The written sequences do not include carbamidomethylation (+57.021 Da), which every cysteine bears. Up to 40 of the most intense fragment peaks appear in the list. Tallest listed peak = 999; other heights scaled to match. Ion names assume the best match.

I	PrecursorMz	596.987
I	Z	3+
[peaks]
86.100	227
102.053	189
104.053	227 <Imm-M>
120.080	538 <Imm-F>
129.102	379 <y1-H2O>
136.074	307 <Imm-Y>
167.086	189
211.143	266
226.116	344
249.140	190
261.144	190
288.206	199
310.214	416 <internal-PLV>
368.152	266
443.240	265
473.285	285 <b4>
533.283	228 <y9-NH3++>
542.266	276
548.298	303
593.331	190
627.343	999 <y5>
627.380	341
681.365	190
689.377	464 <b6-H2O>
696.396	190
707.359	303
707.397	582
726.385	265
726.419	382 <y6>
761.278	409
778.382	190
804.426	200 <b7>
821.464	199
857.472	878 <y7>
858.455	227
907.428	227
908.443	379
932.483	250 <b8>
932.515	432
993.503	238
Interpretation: YPLVFSPQMVGFYIK
Probability correct: 90%
Runners-up: -
Matched intensity: 43%; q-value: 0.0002; Species: Homo sapiens; Stretches of unproven order: Y1-V4, F5-P7, G11-K15

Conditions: Species sampled: Homo sapiens. Sample details: material: induced pluripotent stem cells; strain: 32R1-P32. Proteins were subjected to digestion with trypsin. The mass spectrometer was TripleTOF 5600.